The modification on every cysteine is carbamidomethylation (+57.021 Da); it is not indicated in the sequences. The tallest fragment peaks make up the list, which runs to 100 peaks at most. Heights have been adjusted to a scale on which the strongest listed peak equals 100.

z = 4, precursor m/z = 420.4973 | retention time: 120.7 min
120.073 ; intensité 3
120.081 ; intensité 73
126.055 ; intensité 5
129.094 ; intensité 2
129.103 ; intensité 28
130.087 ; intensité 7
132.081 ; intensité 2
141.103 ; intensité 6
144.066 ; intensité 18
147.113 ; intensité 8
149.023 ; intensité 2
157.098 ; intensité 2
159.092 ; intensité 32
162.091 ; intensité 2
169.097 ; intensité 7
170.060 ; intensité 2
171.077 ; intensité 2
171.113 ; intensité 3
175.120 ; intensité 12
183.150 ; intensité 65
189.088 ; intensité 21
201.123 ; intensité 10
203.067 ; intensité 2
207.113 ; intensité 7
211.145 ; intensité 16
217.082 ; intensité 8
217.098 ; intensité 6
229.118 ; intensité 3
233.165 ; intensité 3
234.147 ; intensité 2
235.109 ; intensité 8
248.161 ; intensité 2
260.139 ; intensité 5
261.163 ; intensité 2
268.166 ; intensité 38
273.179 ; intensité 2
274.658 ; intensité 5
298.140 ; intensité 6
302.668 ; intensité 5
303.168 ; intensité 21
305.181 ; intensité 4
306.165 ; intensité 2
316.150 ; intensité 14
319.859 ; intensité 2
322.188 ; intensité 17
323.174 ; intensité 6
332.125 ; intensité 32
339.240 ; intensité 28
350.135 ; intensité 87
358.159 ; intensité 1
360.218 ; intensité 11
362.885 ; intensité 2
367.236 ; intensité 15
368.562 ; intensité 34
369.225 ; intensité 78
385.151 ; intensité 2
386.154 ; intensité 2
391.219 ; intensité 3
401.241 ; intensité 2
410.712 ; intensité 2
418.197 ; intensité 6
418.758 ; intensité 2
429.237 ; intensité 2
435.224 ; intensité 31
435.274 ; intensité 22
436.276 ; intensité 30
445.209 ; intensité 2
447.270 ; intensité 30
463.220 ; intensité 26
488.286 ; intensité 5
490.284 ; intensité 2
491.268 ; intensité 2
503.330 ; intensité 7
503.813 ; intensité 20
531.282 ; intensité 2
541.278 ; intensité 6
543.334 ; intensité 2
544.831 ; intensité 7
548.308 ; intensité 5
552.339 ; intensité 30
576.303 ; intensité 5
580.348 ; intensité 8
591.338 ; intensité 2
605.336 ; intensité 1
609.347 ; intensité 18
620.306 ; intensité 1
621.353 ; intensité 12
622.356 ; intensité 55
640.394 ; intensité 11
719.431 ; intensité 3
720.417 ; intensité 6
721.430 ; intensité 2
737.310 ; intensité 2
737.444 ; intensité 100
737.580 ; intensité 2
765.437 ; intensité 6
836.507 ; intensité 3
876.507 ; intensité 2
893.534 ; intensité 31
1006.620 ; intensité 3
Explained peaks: 120.08 [Imm-F], 129.10 [y1-18], 130.09 [y1-17], 147.11 [y1], 157.10 [internal GV], 171.11 [internal IG], 183.15 [internal IP-28], 201.12 [internal VT], 203.07 [internal SD], 207.11 [a2], 211.15 [internal IP], 217.10 [b2-18], 229.12 [internal DL], 235.11 [b2], 248.16 [y2], 268.17 [internal PIG], 298.14 [internal SDL-18], 316.15 [internal SDL], 332.13 [b3-18], 350.14 [b3], 360.22 [y6-18^2+], 367.24 [internal PIGV], 368.56 [y10^3+], 369.23 [y6^2+], 391.22 [internal PHR], 418.76 [y7^2+], 429.24 [internal SDLI], 435.22 [a4], 445.21 [b4-18], 447.27 [y8^2+], 463.22 [b4], 503.33 [y4], 503.81 [y9^2+], 543.33 [y10-18^2+], 548.31 [a5], 552.34 [y10^2+], 576.30 [b5], 591.34 [internal PHRVT], 640.39 [y5], 719.43 [y6-18], 720.42 [y6-17], 737.44 [y6], 836.51 [y7], 876.51 [y8-17], 893.53 [y8], 1006.62 [y9]
Suggested sequence: FSDLIPIGVPHRVTK
Confidence: 99%
Chemical formula: C78H127N21O20 | Theoretical neutral mass: 1677.9566 Da | Matched intensity: 67% | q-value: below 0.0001 | Organism: Mus musculus | Order taken from the database: F1-S2, R12-V13

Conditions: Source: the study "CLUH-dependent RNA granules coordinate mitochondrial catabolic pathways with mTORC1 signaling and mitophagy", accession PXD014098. In terms of species, the sample is from Mus musculus. The sample: material: primary hepatocytes; genotype: liver-specific Cluh knockout. Proteins were proteolysed with trypsin. Instrument and fragmentation method: Q Exactive, HCD.